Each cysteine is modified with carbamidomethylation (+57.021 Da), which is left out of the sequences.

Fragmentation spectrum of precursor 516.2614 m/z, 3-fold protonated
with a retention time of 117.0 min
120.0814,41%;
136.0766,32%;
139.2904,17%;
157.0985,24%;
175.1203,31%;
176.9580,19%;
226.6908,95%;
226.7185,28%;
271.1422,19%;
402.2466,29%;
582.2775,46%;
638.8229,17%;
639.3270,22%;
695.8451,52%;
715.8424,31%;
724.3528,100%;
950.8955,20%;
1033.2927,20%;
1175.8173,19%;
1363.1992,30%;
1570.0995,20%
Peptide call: VGNLGLATSFFNER and a sodium ion in place of a proton (+21.982 Da), position not fixed by the fragments
Confidence in the match: possible
Neutral mass: 1545.762 Da
Labelled peaks:
y1: 175.1203
y10^2: 582.2775
y11^2: 638.8229
y12^2: 695.8451
y13^2: 724.3528
b2: 157.0985
b3: 271.1422
y13-17^2: 715.8424
imm F: 120.0814
y11^2 M+1: 639.3270

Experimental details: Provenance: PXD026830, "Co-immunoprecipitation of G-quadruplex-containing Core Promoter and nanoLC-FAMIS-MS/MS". The sample originates from Homo sapiens. Recorded for this sample: strain: HEK293T; material: nuclear extract; extract: pull-down with biotinylated G4-containing core promoter DNA; treatment: TMPyP4; dose: 20 µM. Cleaved with trypsin. Setup: Orbitrap Exploris 480, HCD.